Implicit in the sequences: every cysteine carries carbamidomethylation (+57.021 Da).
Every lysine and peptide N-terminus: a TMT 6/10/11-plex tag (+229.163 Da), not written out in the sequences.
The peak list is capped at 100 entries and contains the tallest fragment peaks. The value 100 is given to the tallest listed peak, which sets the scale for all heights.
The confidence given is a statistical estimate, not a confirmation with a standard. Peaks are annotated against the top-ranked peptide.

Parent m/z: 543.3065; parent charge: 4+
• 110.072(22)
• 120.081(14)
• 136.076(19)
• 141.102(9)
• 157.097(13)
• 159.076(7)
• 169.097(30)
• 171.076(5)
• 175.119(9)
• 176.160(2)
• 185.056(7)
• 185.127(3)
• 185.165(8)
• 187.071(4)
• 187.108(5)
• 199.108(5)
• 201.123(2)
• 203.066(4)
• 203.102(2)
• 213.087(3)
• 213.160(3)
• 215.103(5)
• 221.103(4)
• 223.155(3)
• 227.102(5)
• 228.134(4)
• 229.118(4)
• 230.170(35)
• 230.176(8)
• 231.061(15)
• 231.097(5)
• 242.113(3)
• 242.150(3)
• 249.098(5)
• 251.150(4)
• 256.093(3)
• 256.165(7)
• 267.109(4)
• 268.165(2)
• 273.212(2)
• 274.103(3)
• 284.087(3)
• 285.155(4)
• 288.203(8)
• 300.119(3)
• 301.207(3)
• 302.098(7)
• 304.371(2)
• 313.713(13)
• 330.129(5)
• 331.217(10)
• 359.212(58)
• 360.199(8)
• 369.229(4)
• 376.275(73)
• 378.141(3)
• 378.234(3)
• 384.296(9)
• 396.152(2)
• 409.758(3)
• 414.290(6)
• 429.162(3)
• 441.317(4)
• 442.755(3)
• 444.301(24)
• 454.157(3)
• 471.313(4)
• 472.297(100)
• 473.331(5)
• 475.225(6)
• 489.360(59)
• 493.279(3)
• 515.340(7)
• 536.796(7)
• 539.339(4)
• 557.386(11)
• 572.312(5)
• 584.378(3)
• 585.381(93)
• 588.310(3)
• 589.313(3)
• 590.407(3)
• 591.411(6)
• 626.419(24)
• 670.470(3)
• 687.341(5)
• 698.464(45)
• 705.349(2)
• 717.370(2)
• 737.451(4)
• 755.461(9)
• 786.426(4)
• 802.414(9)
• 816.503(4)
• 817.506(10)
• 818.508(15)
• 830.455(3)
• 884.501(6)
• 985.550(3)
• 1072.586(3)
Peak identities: 110.072 = Imm-H; 159.076 = int(AS); 185.165 = int(LV-CO); 187.071 = int(DA); 187.108 = int(VD-CO); 203.066 = int(DD-CO); 203.102 = int(TE-CO); 213.087 = int(TE-H2O); 213.160 = int(LV); 215.103 = int(VD); 223.155 = int(HL-CO); 230.170 = whole tag; 231.061 = int(DD); 231.097 = int(TE); 249.098 = int(EH-H2O); 251.150 = int(HL); 256.093 = int(DAS-H2O); 267.109 = int(EH); 274.103 = int(DAS); 302.098 = int(DDA); 313.713 = y3^2; 330.129 = int(VDD); 331.217 = a1; 359.212 = b1; 369.229 = y4-H2O^2; 376.275 = y1; 378.141 = int(EEH-H2O); 378.234 = y4^2; 396.152 = int(EEH); 442.755 = y5^2; 444.301 = a2; 472.297 = b2; 489.360 = y2; 493.279 = y6^2; 536.796 = y7^2; 557.386 = a3; 572.312 = y8^2; 585.381 = b3; 626.419 = y3; 670.470 = a4; 687.341 = y10^2; 698.464 = b4; 737.451 = y4-H2O; 755.461 = y4; 884.501 = y5; 985.550 = y6; 1072.586 = y7
Putative IDs:
#1 EIILVDDASTEEHLK - 99%
Chemical formula: C90[13C]8H162N20[15N]2O32
Calculated monoisotopic mass: 2169.1935 Da
Mass error: +1.6 ppm
Explained intensity: 70%
Backbone bonds with an ion: 13 of 14
From protein: Polypeptide N-acetylgalactosaminyltransferase 6 (GALNT6, Q8NCL4)
Position in protein: 211-225
Taxon: Homo sapiens
Order not fixed by the main ion series: none

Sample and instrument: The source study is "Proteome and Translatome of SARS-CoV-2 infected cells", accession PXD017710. Species: Homo sapiens. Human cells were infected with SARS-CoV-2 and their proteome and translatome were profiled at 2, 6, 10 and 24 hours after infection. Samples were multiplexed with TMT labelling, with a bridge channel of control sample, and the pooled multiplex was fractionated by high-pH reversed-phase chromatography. Recorded for this sample: run type: fraction series; material: cells; fraction: 2. The digestion used trypsin. Acquisition: HCD on Q Exactive HF.